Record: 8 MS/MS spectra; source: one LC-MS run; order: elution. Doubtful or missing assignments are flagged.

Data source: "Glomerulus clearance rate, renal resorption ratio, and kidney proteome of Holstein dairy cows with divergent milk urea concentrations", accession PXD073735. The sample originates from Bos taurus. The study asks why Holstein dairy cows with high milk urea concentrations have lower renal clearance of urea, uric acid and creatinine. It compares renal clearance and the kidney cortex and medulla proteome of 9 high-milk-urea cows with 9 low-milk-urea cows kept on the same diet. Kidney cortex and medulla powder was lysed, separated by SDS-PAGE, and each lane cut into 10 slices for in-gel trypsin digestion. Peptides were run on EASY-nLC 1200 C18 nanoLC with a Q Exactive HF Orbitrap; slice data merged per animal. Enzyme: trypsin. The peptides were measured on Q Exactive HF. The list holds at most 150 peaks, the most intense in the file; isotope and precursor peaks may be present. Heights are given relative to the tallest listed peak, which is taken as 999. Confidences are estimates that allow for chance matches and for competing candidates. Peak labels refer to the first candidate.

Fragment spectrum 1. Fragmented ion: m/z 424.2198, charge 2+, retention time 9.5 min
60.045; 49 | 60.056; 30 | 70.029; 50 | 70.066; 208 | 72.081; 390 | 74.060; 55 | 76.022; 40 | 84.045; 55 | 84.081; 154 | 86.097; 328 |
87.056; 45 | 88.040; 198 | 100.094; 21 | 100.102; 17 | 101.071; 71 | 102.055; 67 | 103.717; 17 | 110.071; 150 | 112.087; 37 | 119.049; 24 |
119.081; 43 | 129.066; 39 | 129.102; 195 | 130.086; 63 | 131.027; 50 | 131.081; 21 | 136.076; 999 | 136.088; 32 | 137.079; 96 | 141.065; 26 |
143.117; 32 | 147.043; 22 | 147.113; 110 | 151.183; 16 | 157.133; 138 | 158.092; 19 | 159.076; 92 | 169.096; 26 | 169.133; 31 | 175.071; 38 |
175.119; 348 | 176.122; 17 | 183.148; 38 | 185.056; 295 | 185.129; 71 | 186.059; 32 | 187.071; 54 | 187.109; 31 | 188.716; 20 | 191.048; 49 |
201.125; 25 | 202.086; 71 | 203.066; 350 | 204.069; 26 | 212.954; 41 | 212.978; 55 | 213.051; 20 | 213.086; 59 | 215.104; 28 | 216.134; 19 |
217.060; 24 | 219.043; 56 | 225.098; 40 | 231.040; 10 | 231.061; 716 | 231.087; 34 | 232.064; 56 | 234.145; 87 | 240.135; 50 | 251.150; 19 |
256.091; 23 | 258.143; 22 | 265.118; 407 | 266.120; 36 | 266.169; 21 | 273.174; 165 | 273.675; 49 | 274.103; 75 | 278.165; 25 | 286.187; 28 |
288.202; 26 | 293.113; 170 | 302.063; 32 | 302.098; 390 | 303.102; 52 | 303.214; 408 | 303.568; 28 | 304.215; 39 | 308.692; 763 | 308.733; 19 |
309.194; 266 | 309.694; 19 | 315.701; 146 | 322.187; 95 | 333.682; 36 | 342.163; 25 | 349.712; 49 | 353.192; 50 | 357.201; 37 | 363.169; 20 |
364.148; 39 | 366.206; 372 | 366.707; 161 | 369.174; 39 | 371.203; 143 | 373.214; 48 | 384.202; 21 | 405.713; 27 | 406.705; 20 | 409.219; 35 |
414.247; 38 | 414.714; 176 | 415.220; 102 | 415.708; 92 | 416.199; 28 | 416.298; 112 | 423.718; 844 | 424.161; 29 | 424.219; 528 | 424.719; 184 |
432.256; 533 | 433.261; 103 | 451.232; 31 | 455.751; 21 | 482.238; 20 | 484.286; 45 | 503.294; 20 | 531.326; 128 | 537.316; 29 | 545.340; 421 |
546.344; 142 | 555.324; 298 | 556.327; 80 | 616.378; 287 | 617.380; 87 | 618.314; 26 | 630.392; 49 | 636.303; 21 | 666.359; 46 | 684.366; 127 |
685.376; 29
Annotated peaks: y1 = 147.113; y2 = 234.145; y3 = 371.203; y4 = 484.286; y5 = 555.324; y5 2+ = 278.165; y6 = 684.366; b2 = 293.113; b3 = 364.148; y1-H2O = 129.102; y1-NH3 = 130.086; y2-H2O = 216.134; y3-H2O = 353.192; y5-H2O = 537.316; y6-H2O = 666.359; y6-H2O 2+ = 333.682; b6-H2O 2+ = 342.163; a2 = 265.118; prec-NH3 2+ = 415.708; prec 2+ = 424.219; internal-ALH = 322.187; internal-ALHS = 409.219; internal-EALH = 451.232; S immonium = 60.045; E-H2O immonium = 84.045; K-NH3 immonium = 84.081; L/I immonium = 86.097; E immonium = 102.055; H immonium = 110.071; Y immonium = 136.076; Y immonium iso1 = 137.079; a2 iso1 = 266.120; prec 2+ iso1 = 424.719; y5 iso1 = 556.327
Shortlist:
1. YEALHSK (fairly high, 95%)
Chemical formula: C38H58N10O12

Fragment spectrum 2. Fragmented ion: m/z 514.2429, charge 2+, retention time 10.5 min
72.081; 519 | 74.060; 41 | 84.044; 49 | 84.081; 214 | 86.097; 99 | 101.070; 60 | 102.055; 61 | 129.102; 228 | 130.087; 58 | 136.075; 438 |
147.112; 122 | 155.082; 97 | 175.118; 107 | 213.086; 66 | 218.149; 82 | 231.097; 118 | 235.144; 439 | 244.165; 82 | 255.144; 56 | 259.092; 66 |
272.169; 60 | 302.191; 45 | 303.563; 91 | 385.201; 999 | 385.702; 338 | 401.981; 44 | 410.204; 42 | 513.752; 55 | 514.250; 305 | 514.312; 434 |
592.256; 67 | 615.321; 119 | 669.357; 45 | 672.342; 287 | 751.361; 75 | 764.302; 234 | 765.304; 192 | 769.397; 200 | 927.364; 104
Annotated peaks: y1 = 175.118; y2 = 272.169; y7 = 615.321; y8 = 672.342; y9 = 769.397; y9 2+ = 385.201; b2 = 259.092; y2-NH3 = 255.144; a1 = 102.055; a2 = 231.097; E-H2O immonium = 84.044; y9 2+ iso1 = 385.702
Shortlist:
1. EEPGGGAASPR (fairly high, 90%)
Chemical formula: C41H66N14O17
Probable second peptide in the scan: VYGDENSDK (2+, m/z 513.72): y1 = 147.112; y5 = 592.256; y7 = 764.302; b7 = 765.304; y8 = 927.364

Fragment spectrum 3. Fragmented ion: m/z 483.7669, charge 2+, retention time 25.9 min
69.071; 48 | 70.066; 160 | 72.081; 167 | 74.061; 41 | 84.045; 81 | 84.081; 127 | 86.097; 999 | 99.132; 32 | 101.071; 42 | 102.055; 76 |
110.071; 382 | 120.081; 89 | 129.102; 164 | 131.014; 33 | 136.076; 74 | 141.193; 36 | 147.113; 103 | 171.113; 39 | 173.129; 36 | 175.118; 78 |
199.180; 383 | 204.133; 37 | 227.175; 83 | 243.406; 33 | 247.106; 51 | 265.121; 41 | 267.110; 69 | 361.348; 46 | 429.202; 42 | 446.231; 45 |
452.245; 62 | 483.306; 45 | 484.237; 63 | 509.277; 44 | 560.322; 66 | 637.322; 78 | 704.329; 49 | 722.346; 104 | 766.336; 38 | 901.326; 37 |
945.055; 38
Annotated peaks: no assignments
Shortlist: no confident match

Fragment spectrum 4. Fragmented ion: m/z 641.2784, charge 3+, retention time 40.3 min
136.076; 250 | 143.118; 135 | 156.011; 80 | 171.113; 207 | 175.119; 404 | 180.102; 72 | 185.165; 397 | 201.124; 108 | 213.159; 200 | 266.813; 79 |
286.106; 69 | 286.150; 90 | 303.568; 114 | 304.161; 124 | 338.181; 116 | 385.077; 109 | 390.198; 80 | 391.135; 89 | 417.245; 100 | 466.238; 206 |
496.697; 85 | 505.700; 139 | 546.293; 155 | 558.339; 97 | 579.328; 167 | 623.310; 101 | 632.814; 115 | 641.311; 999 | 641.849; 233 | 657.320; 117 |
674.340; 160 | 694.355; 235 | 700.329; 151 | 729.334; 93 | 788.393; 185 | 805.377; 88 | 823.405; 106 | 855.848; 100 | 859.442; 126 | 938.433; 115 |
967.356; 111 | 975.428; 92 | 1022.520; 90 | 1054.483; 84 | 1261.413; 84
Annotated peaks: no assignments
Shortlist: no confident match

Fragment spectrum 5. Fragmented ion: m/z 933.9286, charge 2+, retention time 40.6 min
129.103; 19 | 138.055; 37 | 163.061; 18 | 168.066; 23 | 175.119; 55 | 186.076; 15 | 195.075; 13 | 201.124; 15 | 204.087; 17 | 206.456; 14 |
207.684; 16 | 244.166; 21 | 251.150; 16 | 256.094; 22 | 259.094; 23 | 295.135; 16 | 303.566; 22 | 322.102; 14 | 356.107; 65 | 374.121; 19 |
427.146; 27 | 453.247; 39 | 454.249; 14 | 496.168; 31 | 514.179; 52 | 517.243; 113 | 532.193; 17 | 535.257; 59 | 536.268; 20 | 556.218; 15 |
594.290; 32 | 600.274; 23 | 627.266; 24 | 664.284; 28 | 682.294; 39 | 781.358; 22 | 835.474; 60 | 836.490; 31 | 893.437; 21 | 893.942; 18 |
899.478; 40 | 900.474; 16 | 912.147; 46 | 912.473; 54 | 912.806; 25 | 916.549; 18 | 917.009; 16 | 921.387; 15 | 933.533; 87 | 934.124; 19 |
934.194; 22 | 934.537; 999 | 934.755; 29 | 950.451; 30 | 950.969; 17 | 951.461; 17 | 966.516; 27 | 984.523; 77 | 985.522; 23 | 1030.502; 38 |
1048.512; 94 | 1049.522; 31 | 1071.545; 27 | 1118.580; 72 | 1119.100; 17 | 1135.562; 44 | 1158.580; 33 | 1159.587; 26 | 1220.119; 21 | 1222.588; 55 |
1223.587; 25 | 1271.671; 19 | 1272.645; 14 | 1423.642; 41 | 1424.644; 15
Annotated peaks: no assignments
Shortlist: no confident match

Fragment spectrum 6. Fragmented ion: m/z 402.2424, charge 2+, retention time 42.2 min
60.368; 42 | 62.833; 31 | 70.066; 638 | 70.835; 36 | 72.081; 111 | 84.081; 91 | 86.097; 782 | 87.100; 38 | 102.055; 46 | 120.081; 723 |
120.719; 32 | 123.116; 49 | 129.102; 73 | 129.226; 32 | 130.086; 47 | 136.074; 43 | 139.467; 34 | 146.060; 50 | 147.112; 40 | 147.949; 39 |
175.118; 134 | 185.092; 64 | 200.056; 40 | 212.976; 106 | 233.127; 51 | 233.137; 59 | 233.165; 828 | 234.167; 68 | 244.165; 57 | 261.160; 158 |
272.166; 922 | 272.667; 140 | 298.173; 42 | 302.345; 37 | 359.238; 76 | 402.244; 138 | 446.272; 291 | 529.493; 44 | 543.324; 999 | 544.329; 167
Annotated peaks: y1 = 175.118; y3 = 359.238; y4 = 446.272; y5 = 543.324; y5 2+ = 272.166; b2 = 261.160; a2 = 233.165; prec 2+ = 402.244; internal-PS = 185.092; P immonium = 70.066; L/I immonium = 86.097; F immonium = 120.081; L/I immonium iso1 = 87.100; a2 iso1 = 234.167; y5 2+ iso1 = 272.667; y5 iso1 = 544.329
Shortlist:
1. FLPSLAR (low, 50%)

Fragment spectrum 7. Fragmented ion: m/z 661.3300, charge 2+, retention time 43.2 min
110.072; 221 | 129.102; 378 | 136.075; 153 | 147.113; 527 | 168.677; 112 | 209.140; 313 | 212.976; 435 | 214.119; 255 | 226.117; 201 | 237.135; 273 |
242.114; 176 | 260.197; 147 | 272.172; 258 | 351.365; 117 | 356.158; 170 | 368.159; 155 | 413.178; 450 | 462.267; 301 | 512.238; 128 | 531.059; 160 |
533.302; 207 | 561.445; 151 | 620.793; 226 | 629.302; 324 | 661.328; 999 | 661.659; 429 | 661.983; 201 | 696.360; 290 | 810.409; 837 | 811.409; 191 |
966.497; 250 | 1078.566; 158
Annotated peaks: no assignments
Shortlist: none found

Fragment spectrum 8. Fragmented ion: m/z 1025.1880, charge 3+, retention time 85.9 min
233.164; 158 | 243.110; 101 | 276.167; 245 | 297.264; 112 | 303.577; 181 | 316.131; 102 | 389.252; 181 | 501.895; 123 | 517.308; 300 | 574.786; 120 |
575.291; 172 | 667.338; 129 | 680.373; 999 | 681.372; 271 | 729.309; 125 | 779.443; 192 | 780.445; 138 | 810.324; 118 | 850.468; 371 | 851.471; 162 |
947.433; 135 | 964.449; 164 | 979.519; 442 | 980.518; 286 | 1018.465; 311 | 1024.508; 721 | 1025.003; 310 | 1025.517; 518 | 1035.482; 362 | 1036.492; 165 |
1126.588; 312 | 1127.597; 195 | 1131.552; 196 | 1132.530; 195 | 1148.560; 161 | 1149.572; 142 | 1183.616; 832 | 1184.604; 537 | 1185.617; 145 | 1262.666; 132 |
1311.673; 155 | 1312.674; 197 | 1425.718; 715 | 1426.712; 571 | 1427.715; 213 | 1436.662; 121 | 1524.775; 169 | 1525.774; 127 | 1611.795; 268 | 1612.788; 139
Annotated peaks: no assignments
Shortlist: unassigned